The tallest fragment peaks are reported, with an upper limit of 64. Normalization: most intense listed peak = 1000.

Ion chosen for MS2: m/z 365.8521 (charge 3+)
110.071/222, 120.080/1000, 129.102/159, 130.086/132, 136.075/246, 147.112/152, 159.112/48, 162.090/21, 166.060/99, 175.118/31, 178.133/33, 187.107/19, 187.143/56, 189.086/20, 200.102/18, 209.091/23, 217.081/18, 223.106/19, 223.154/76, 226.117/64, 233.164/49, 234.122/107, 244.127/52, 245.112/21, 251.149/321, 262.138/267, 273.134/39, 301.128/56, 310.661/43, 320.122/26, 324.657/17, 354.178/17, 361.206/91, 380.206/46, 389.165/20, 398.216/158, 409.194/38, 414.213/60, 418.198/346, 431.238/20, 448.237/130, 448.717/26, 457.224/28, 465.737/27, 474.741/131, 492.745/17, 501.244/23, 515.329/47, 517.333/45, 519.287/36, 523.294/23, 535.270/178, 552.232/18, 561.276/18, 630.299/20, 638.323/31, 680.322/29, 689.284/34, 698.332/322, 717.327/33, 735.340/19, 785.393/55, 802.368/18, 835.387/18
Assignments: 147.112 is y1 | 262.138 is y2 | 361.206 is y3 | 448.237 is y4 | 535.270 is y5 | 698.332 is y6 | 835.387 is y7 | 418.198 is y7^2 | 474.741 is y8^2 | 398.216 is b3 | 561.276 is b4 | 324.657 is b5^2 | 735.340 is b6 | 129.102 is y1-18 | 130.086 is y1-17 | 244.127 is y2-18 | 245.112 is y2-17 | 680.322 is y6-18 | 409.194 is y7-18^2 | 465.737 is y8-18^2 | 380.206 is b3-18 | 630.299 is b5-18 | 717.327 is b6-18 | 233.164 is a2 | 159.112 is internal SV-28 | 187.107 is internal SV | 223.154 is internal LH-28 | 251.149 is internal LH | 273.134 is internal HY-28 | 301.128 is internal HY | 389.165 is internal SSVD | 414.213 is internal LHY | 501.244 is internal LHYS | 110.071 is imm. H | 120.080 is imm. F | 136.075 is imm. Y
Match: FLHYSSVDK - very strong
Mods: none
Calculated monoisotopic mass: 1094.5397 Da
Precursor mass error: -4.7 ppm
Intensity explained: 82%
Protein: Protein AAR2 homolog (AAR2, Q9Y312)
Residues: 57-65
Protein's organism: Homo sapiens
Order not fixed by the main ion series: none

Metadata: The material is from Homo sapiens. Fragmentation type: HCD.